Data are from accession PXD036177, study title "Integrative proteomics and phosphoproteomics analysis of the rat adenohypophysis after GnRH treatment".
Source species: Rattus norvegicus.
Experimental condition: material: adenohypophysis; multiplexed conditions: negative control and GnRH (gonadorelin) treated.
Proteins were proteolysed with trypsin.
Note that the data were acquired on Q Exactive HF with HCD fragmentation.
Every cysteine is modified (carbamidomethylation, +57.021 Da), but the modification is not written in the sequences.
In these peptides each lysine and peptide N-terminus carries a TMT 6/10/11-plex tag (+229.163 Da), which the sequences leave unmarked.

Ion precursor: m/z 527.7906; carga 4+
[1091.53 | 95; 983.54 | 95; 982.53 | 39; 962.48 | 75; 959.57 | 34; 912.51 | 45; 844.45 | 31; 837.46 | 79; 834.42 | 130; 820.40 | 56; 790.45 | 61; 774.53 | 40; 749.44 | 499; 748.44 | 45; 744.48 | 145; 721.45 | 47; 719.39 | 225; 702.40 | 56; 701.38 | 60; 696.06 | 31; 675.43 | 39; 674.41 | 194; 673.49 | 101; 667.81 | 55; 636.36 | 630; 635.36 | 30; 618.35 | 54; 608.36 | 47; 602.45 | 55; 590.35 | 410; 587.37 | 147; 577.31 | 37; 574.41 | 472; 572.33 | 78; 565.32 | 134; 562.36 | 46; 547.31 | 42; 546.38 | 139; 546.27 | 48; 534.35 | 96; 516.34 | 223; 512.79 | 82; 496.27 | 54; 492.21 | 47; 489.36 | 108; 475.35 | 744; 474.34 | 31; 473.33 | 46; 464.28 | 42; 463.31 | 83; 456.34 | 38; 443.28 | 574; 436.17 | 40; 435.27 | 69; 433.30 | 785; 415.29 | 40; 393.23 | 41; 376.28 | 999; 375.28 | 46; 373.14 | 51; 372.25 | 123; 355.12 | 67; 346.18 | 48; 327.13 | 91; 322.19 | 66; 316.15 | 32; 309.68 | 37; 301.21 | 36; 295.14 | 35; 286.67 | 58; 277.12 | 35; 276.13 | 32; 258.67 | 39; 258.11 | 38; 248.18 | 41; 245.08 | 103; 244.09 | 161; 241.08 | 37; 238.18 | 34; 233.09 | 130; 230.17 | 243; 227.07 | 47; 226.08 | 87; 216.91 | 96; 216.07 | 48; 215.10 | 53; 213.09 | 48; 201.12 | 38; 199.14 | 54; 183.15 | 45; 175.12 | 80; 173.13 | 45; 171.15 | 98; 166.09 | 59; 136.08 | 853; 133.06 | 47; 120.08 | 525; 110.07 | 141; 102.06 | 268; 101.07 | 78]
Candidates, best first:
#1 AAAFEDQENETVVVK - 99%
Calculated monoisotopic mass: 2107.1203 Da
Mass error: +6.2 ppm
Intensity explained: 42%
Bond coverage: 12 of 14
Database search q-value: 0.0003
Order not shown by the fragments: N9-E10, T11-V12
Identified fragments:
immonium Q 101.07
immonium E 102.06
immonium F 120.08
tag ion 230.17
y2++ 238.18
b1 301.21
int EDQ-H2O 355.12
b2 372.25
int EDQ 373.14
y1 376.28
a3 415.29
b3 443.28
y2 475.35
a4 562.36
y8-NH3++ 565.32
y3 574.41
b4 590.35
b5-H2O 701.38
b5 719.39
y5 774.53
b6 834.42
b7 962.48
b8 1091.53